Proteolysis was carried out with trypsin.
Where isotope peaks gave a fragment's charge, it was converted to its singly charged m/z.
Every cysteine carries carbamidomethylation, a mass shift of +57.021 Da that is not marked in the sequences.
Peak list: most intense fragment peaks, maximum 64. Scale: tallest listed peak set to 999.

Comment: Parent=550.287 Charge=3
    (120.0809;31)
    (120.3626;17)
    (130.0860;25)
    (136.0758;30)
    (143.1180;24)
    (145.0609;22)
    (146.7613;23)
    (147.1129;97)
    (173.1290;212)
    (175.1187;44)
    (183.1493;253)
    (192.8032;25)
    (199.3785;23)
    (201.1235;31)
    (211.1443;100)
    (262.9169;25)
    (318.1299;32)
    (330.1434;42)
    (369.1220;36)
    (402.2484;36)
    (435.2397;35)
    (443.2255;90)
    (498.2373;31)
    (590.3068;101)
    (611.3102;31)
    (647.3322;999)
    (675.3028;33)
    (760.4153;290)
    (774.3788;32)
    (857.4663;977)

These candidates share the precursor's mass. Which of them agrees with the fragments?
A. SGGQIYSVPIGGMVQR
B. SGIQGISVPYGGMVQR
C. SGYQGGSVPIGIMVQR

A. Matched fragment ions of the b and y series: 9 for A, 6 for B and 3 for C.

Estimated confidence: confident
Marked peaks: [(136.0758, "Y immonium"), (145.0609, "b2"), (175.1187, "y1"), (183.1493, "int. PI-CO"), (211.1443, "int. PI"), (330.1434, "b4"), (402.2484, "y3"), (443.2255, "b5"), (590.3068, "y5"), (647.3322, "y6"), (675.3028, "b7-H2O"), (760.4153, "y7"), (774.3788, "b8-H2O"), (857.4663, "y8")]